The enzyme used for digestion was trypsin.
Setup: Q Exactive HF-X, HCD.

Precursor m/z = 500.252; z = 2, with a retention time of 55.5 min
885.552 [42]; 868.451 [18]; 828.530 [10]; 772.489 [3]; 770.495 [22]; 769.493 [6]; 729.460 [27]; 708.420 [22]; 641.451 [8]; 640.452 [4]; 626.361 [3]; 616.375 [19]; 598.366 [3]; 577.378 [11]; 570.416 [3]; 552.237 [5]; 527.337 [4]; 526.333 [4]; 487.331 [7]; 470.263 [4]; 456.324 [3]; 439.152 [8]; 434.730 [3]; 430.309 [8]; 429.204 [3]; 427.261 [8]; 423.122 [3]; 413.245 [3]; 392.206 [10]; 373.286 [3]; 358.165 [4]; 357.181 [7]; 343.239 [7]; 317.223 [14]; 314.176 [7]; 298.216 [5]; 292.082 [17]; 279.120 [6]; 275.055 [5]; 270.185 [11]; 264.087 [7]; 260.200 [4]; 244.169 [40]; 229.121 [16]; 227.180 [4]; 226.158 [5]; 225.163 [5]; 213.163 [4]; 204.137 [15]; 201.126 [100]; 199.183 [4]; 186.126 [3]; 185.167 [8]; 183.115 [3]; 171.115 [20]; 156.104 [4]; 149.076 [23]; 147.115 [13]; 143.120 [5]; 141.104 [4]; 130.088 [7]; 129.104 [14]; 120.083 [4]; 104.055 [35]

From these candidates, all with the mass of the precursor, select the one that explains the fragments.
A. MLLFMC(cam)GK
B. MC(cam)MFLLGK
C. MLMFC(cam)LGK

The answer is B, MC(cam)MFLLGK.

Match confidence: firm, 99%
Fragment annotation: 104.06 = imm(M); 120.08 = imm(F); 129.10 = y1-H2O; 130.09 = y1-NH3; 147.12 = y1; 186.13 = y2-H2O; 204.14 = y2; 264.09 = a2; 292.08 = b2; 317.22 = y3; 392.21 = internal-MFL; 423.12 = b3; 430.31 = y4; 434.73 = y7^2+; 439.15 = internal-C(cam)MF; 552.24 = internal-C(cam)MFL; 577.38 = y5; 708.42 = y6; 868.45 = y7
Likely also present: IGVIENLLK (2+, m/z 499.82): 171.12 = b2; 260.20 = y2; 270.19 = b3; 373.29 = y3; 487.33 = y4; 616.38 = y5; 626.36 = b6; 729.46 = y6; 828.53 = y7; 885.55 = y8